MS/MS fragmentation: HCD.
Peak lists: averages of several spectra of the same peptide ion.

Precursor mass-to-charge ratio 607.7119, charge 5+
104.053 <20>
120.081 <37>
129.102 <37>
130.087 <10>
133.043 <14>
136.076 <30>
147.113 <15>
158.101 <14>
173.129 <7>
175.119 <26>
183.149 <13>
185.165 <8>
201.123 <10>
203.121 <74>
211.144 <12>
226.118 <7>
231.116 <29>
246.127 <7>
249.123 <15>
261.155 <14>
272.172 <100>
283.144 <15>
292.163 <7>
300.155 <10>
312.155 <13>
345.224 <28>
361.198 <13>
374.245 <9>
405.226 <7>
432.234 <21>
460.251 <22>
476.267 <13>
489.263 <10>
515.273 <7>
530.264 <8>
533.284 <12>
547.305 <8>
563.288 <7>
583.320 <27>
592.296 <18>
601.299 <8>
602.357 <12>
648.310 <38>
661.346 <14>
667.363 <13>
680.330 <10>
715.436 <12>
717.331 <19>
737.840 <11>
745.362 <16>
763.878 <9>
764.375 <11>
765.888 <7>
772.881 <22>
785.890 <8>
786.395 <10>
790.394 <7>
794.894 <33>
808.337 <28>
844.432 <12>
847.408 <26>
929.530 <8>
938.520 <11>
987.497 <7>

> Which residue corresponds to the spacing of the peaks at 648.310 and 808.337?
For a gap of 160.027, the match is cysteine (C) with carbamidomethylation, with residue mass 160.031.

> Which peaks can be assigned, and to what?
120.081 (immonium F), 129.102 (y1-H2O), 130.087 (y1-NH3), 133.043 (immonium C(cam)), 136.076 (immonium Y), 147.113 (y1), 261.155 (y2), 361.198 (b3), 374.245 (y3), 432.234 (b4), 489.263 (y4), 515.273 (b5-H2O), 533.284 (b5), 602.357 (y5), 648.310 (b6), 667.363 (y17 3+), 715.436 (y6), 808.337 (b7), 929.530 (y8)

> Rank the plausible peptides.
RFGATDC[+57.0215]INPNDYDKPIKDVLLDINK
Certainty: 0.99